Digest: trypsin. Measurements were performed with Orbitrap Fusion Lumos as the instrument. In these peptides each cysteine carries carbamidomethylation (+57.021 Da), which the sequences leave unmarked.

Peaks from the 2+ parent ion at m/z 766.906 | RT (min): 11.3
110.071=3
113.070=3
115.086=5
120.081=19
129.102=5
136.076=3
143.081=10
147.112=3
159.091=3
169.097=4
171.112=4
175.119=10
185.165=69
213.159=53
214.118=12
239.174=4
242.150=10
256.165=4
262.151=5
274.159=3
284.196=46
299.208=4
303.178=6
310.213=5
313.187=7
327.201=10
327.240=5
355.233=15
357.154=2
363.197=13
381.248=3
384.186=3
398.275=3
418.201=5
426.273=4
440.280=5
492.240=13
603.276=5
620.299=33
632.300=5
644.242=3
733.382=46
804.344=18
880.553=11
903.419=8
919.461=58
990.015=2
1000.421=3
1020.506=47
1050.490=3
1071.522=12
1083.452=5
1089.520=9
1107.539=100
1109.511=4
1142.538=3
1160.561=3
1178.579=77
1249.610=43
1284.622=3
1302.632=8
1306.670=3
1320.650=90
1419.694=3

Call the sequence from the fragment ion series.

Given a precursor m/z of 766.906 and a charge of 2+, the neutral mass equals 1531.797 Da.

The y series is read from the C-terminus and starts from water plus a proton (19.018):
y1 175.119: +156.101 = R
y2 262.151: +87.032 = S
y3 363.197: +101.046 = T
y4 492.240: +129.043 = E
y5 620.299: +128.059 = Q
y6 733.382: +113.083 = L/I
y7 919.461: +186.079 = W
y8 1020.506: +101.045 = T
y9 1107.539: +87.033 = S
y10 1178.579: +71.040 = A
y11 1249.610: +71.031 = A
y12 1320.650: +71.040 = A
Taking the last y ion from MH+ leaves 212.15 = tentatively L/I + V, order unknown

Beginning at a proton (1.007), read the b ions from the N-terminus:
b2 213.159: +212.152 = tentatively L/I + V, order unknown
b3 284.196: +71.037 = A
b4 355.233: +71.037 = A
b5 426.273: +71.040 = A

Partial sequence: <gap 212.152>AAASTWLQETSR. Each L may be isoleucine.

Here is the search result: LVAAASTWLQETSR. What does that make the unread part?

LV weighs 212.152, for the gap of 212.152.
Peptide mass: 1531.799 Da (calculated).

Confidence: 0.99
Ion assignments: y(1) 175.119, y(2) 262.151, y(3) 363.197, y(4) 492.240, y(5) 620.299, y(6) 733.382, y(7) 919.461, y(8) 1020.506, y(9) 1107.539, y(10) 1178.579, y(11) 1249.610, y(12) 1320.650, b(2) 213.159, b(3) 284.196, b(4) 355.233, b(5) 426.273, y(5)-NH3 603.276, y(9)-H2O 1089.520, y(10)-H2O 1160.561, y(12)-H2O 1302.632, a(2) 185.165, a(4) 327.240, a(5) 398.275, internal AA-CO 115.086, internal AA 143.081, internal VA 171.112, internal AAA 214.118, internal LQ 242.150, internal VAAA 313.187, immonium W 159.091